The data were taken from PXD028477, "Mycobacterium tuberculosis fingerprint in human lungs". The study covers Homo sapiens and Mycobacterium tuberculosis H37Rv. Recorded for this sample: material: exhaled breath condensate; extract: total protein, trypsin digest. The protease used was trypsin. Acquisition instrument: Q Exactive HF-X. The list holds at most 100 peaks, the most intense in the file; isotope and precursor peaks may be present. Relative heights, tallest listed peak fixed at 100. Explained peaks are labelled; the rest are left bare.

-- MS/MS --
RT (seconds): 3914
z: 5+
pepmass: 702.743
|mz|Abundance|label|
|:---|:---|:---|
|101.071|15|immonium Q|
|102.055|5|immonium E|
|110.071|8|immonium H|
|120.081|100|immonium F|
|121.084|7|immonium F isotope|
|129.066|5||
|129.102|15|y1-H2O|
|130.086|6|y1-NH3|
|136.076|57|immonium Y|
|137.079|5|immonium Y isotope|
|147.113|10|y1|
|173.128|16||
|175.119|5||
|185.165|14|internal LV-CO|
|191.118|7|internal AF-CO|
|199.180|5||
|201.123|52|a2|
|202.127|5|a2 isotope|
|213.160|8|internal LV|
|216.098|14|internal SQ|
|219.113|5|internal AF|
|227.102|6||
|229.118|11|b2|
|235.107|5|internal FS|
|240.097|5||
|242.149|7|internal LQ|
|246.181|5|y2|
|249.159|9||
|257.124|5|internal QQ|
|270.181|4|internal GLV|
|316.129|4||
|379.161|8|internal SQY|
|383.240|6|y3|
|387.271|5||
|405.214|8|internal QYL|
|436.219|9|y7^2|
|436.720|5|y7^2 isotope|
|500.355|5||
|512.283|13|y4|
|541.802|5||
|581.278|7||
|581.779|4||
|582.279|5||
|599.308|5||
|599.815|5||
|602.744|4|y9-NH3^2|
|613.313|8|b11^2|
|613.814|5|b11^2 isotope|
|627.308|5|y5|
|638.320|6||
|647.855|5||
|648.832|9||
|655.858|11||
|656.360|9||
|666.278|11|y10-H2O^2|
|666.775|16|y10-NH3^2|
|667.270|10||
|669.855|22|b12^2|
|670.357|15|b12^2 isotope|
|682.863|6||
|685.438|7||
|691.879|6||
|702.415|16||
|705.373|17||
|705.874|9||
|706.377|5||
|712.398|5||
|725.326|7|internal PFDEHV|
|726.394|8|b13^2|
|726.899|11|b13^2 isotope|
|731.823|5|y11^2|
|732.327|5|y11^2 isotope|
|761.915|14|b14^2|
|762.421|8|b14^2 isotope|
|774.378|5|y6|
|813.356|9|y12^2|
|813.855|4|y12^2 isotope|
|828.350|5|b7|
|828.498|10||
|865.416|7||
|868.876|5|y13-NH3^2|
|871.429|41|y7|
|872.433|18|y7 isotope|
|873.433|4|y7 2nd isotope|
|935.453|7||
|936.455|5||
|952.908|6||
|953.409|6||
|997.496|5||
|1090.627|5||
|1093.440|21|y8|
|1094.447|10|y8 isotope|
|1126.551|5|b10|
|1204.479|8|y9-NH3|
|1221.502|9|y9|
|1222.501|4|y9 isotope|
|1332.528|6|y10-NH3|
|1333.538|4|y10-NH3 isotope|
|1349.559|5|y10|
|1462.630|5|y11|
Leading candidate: DLGEEHFKGLVLIAFSQYLQQC[Cysteinyl]PFDEHVK (90%)
Modifications: cysteinylation on C22
Calculated monoisotopic mass: 3508.6795 Da
Intensity explained: 73%
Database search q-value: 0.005
Protein's organism: Bos taurus
Measured neutral mass: 3508.679 Da
Order not fixed by the main ion series: D1-L2, G3-F7, K8-L10, F15-Q17